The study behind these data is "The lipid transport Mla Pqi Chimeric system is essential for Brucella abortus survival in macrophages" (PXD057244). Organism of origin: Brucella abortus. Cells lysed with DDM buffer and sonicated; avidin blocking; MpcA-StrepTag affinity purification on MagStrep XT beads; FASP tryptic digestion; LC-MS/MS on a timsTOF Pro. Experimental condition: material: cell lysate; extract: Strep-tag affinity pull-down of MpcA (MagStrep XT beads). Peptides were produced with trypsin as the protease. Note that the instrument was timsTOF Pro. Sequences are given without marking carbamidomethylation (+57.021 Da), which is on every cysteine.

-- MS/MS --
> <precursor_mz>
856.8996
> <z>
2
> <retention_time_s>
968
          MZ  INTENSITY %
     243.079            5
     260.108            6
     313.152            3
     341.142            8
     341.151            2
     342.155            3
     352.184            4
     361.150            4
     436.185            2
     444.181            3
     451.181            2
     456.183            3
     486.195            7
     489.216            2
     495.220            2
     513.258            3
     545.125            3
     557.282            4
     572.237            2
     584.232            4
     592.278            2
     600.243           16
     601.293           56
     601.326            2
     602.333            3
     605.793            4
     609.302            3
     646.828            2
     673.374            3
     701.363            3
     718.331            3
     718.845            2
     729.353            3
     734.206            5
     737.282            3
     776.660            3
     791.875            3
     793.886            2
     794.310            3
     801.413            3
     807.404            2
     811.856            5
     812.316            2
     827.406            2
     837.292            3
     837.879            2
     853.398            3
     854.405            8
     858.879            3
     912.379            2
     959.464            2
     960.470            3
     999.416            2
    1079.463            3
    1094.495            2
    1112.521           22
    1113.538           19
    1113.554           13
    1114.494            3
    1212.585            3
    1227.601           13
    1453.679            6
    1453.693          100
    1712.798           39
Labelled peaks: y(5) at 601.293; y(7) at 801.413; y(9) at 959.464; y(11) at 1113.554; y(11)++ at 557.282; y(12) at 1227.601; y(14) at 1453.693; b(2) at 260.108; b(4) at 486.195; b(5) at 600.243; b(9) at 912.379; b(11) at 1112.521; y(12)-NH3++ at 605.793; y(14)-H2O++ at 718.331; y(14)-NH3++ at 718.845; b(2)-NH3 at 243.079; b(7)-NH3 at 737.282; b(8)-NH3 at 794.310; b(11)-H2O at 1094.495; prec at 1712.798; internal PGGT at 313.152; internal PENPG at 495.220
Candidates, best first:
* MQPENPGGTTVPNQDK | highly likely, 90%
Precursor error: +0.6 ppm
Intensity explained: 68%
Cleavages seen: 6 of 15
Taxon: Brucella abortus
Precursor neutral mass: 1711.785 Da
Order taken from the database: M1-Q2, P3-E4, P6-G7, G8-T9, T10-V11, P12-K16